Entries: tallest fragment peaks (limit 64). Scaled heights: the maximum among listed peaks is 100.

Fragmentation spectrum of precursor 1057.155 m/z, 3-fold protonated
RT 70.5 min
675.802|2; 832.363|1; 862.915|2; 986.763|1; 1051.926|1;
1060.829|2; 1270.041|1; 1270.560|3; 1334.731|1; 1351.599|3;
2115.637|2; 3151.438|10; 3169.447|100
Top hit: VLSAM(ox)INSNDDNGVLAGNW(ox)SGTYTGGRDPR
Certainty: doubtful, 35%
Neutral mass: 3168.443 Da
Ion assignments: {"3169.447": "precursor", "1351.599": "y(12)-NH3", "675.802": "y(12)-H2O++", "1270.041": "y(24)++"}

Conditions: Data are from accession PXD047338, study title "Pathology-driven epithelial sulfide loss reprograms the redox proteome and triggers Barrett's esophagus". Taxon: Homo sapiens. Experimental condition: material: esophageal biopsy. Proteins were cut into peptides with trypsin. Spectra from timsTOF Pro 2.